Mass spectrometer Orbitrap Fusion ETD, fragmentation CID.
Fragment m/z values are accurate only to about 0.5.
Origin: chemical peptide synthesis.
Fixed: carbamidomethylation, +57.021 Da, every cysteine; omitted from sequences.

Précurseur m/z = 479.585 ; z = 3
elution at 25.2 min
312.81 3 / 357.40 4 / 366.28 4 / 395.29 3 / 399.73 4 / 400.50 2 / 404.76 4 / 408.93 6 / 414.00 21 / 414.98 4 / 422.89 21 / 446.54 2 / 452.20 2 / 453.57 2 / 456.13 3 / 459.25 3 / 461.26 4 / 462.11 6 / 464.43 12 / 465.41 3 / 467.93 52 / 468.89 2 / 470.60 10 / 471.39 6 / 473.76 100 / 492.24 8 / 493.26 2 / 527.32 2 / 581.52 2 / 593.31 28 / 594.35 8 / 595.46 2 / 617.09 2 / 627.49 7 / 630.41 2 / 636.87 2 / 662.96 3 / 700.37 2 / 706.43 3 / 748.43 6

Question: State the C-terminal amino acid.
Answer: Lysine (K)

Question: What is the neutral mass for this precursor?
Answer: Take the m/z, subtract 1.00728, multiply what remains by 3, and you get 1435.733 Da.

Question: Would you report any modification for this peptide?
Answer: None.

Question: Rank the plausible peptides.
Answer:
1. GEKGSGNTLTPFTK (confidence 99%)

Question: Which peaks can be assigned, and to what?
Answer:
- b8(2+), 366.28
- y3, 395.29
- b9-H2O(2+), 414.00
- b9(2+), 422.89
- b5, 459.25
- b10-H2O(2+), 464.43
- y4, 492.24
- y4 13C, 493.26
- y5, 593.31
- y5 13C, 594.35
- y6, 706.43

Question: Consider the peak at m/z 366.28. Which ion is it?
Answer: Assignment for m/z 366.28: b8(2+), i.e. the first 8 residues (GEKGSGNT), charge 2+.

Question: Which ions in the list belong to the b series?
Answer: b5, b8 and b9.

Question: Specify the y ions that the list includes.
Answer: y3, y4, y5 and y6.